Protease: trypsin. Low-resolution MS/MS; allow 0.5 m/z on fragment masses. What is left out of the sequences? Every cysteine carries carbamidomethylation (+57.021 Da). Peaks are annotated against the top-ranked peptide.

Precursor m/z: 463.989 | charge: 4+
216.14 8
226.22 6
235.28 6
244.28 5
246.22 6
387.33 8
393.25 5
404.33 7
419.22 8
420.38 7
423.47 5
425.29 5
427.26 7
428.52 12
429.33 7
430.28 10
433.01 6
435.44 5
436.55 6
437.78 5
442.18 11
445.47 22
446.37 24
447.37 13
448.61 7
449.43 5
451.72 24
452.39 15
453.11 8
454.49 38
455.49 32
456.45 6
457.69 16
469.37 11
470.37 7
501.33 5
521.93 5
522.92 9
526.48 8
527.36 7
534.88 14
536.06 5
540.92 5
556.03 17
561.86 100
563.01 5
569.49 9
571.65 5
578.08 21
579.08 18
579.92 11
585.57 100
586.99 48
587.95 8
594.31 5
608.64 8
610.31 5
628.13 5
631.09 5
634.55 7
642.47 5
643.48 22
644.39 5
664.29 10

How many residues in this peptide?
The peptide has 17 residues.

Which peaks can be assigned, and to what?
y2 +PK = 244.28 | y4 +PK = 469.37 | y9++ = 534.88 | y15+++ = 561.86 | y16+++ +A = 585.57 | b9++ = 457.69 | b12++ +EEN = 643.48 | y4-NH3 or b5-H2O = 452.39

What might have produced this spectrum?
VANKGEGEQEENVPKPK - 99%